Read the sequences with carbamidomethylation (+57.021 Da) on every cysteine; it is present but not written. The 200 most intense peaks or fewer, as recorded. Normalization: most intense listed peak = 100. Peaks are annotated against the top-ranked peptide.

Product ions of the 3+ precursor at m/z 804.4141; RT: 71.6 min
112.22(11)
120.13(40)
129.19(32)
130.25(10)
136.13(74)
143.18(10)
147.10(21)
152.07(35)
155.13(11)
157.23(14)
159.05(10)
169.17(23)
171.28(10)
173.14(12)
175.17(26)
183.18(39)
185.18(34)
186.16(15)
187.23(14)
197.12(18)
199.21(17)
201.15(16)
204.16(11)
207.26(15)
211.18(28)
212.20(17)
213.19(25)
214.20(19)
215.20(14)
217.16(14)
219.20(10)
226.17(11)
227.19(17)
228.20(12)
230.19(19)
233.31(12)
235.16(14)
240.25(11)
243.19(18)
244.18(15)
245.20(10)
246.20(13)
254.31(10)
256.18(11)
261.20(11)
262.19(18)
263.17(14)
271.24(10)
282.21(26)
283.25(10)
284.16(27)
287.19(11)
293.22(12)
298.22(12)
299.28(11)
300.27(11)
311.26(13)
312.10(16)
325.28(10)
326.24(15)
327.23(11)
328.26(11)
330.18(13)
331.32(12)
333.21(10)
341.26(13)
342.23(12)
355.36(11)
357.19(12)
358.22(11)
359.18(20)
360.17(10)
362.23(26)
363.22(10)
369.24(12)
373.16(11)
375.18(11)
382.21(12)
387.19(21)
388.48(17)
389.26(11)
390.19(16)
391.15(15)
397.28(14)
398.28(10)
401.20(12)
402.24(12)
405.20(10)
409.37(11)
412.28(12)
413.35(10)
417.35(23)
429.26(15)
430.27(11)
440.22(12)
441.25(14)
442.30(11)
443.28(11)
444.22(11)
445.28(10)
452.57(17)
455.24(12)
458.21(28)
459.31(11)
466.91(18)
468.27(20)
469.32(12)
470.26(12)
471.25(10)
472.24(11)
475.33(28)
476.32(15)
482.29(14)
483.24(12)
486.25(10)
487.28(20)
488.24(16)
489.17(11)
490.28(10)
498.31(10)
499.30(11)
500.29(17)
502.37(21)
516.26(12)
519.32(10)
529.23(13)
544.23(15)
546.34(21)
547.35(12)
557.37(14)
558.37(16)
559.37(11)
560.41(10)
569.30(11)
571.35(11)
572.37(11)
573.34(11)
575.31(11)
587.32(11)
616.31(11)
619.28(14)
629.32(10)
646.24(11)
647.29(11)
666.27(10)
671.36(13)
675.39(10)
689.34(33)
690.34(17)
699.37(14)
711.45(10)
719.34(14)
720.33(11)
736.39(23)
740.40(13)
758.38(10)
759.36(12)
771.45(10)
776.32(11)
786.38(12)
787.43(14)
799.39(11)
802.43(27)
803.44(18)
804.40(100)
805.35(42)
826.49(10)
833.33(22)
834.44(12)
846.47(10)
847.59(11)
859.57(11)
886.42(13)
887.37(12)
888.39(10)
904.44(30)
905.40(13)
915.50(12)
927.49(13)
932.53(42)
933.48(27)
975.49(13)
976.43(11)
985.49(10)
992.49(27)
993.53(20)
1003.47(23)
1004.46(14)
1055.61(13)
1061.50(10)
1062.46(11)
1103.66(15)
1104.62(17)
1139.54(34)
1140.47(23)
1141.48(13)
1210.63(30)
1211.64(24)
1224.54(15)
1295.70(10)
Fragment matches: 147.10 y(1) +K; 204.16 y(2) +G; 362.23 y(4) +GT; 475.33 y(5) +I; 546.34 y(6) +A; 736.39 y(7) +W[Trp->Kynurenin]; 932.53 y(9) +PV; 1061.50 y(10) +E; 1224.54 y(11) +Y; 1295.70 y(12) +A; 992.49 y(19)²⁺; 230.19 b(2) +TQ; 429.26 b(5) +GAA; 500.29 b(6) +A; 776.32 b(8) +FE; 833.33 b(9) +G; 904.44 b(10) +A; 1003.47 b(11) +V; 129.19 y(1)-H2O; 287.19 b(3) or y(3)-H2O; 120.13 F immonium; 136.13 Y immonium; 834.44 b(9) 13C; 905.40 b(10) 13C; 1004.46 b(11) 13C
Possible sequences:
- TQGAAAFEGAVIAYEPVW[Trp->Kynurenin]AIGTGK: 90%
Calculated mass: 2410.2169 Da; Share of listed intensity explained: 18%; Backbone bonds with an ion: 17 of 23; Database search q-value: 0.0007; Source protein: Triosephosphate isomerase (tpiA, P0A860); Location: 153-176; Observed mass: 2410.220 Da; Residues whose order the peaks leave open: T1-Q2, G3-A5, F7-E8, P16-V17, G21-T22

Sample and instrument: The sample was taken from Escherichia coli. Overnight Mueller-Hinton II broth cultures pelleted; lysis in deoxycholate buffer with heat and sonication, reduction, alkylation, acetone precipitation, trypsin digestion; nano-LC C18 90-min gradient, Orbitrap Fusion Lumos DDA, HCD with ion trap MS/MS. Conditions of this sample: material: cell pellet; medium: Mueller-Hinton II broth; time: overnight culture. Protease used: trypsin. Setup: Orbitrap Fusion Lumos, HCD. Fragments were measured at unit resolution, so match them within 0.5 m/z.